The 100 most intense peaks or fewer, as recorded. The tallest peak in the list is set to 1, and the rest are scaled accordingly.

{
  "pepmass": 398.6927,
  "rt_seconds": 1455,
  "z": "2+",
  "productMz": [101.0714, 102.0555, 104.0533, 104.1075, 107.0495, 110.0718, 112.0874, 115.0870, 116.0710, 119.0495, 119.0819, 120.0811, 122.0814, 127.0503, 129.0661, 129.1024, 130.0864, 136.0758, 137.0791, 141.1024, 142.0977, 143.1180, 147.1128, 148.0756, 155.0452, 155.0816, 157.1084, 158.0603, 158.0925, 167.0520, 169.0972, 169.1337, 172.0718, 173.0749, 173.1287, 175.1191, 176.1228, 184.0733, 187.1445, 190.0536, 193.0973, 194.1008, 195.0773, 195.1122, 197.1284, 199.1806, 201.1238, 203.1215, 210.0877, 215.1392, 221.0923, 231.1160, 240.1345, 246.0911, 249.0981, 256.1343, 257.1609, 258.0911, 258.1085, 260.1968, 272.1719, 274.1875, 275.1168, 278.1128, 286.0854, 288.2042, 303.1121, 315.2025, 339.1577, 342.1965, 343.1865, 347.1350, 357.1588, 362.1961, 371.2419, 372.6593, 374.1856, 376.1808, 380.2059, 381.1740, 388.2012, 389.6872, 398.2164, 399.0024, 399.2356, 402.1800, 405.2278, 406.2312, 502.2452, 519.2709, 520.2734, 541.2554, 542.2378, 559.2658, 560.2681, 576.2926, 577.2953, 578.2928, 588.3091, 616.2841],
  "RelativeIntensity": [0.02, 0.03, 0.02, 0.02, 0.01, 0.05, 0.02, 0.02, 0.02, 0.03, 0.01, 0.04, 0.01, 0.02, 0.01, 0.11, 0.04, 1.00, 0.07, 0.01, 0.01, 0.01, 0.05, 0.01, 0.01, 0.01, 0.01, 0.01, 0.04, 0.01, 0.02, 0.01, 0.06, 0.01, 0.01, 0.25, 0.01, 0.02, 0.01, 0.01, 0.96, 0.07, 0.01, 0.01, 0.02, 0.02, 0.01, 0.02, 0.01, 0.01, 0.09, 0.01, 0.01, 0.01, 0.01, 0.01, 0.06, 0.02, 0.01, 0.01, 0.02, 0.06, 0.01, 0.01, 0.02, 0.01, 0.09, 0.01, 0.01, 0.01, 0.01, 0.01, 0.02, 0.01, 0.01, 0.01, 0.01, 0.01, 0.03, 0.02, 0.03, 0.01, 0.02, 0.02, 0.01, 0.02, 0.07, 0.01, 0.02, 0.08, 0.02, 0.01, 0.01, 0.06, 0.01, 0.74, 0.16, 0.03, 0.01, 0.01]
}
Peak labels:
136.0758  imm(Y)
193.0973  a2
576.2926  y5
175.1191  y1
577.2953  y5 iso1
303.1121  int GNM
221.0923  b2
519.2709  y4
405.2278  y3
194.1008  a2 iso1
137.0791  imm(Y) iso1
257.1609  y2-NH3
274.1875  y2
559.2658  y5-NH3
172.0718  int GN
158.0925  y1-NH3
388.2012  y3-NH3
104.0533  imm(M)
502.2452  y4-NH3
112.0874  imm(R-NH3)
203.1215  int MV-CO
402.1800  int GNMV
520.2734  y4 iso1
231.1160  int MV
389.6872  prec-H2O++
560.2681  y5-NH3 iso1
278.1128  b3
157.1084  y1-H2O
406.2312  y3 iso1
176.1228  y1 iso1
246.0911  int NM
173.0749  int GN iso1
Top candidate: GYGNMVR
Estimated probability: 98%
Alternative assignments: none
Mods: none
Monoisotopic mass: 795.3698 Da
Precursor error: +1.4 ppm
Backbone bonds with an ion: 5 of 6
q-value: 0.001
Residues the ladder does not order: G1-Y2

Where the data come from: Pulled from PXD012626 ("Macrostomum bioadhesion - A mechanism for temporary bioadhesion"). The sample originates from Macrostomum lignano. Protein cleavage by trypsin. Measured on Q Exactive (HCD).